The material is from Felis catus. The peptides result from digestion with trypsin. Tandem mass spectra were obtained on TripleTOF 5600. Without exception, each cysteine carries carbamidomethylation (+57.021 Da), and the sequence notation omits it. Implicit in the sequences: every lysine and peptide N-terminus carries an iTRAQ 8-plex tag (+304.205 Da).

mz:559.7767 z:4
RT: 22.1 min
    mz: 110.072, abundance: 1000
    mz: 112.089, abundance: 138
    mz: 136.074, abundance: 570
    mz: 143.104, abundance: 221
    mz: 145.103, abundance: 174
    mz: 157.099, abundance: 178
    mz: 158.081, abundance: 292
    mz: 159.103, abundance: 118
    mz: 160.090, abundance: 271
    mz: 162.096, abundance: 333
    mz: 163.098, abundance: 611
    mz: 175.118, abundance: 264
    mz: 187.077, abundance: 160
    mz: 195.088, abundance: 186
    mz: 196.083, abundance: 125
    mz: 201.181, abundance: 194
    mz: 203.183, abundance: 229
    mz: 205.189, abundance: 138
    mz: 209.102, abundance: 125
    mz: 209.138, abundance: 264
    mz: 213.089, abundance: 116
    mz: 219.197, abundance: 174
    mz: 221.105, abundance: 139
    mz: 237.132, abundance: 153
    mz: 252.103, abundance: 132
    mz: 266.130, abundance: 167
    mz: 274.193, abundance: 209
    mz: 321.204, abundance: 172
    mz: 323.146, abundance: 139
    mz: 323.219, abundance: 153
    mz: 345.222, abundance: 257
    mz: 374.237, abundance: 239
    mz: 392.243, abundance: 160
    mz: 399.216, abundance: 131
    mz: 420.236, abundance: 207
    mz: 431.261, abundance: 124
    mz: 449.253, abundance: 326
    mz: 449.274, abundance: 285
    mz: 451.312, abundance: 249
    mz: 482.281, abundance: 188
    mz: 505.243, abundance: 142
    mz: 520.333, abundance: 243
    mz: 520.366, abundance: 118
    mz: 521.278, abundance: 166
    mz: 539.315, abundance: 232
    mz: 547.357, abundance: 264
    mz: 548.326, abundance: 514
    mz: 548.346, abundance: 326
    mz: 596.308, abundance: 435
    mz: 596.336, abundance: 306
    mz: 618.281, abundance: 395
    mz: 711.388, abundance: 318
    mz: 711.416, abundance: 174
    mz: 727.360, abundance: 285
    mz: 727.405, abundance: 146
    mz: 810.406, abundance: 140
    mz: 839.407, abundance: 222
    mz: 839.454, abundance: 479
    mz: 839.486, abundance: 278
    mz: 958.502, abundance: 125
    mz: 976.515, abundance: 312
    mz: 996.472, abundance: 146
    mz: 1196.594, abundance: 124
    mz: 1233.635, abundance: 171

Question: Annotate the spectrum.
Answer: {"y1": 175.118, "y2": 274.193, "y3": 345.222, "y4": 482.281, "y5": 539.315, "y6": 596.336, "y7": 727.360, "b1": 392.243, "b2": 449.274, "b3": 548.326, "b4": 711.388, "b5": 839.454, "b6": 976.515, "b9": 1233.635, "y8-CH4SO": 810.406, "b2-H2O": 431.261, "b6-H2O": 958.502, "a3": 520.333, "internal GGHA": 323.146, "H immonium": 110.072, "Y immonium": 136.074}

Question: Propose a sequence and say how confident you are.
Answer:
1) SGVYQHVTGEM[+15.9949]MGGHAVR - 0.90
2) SGVYQHVTGEMM[+15.9949]GGHAVR - 0.05
The site of the modification is ambiguous.

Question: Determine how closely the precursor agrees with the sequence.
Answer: From the calculated m/z, 559.7781, an error of -2.4 ppm follows.

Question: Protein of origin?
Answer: Cathepsin B (CTSB, A0ABI7WT34), residues 264 to 281.

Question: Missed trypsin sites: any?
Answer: Zero missed sites.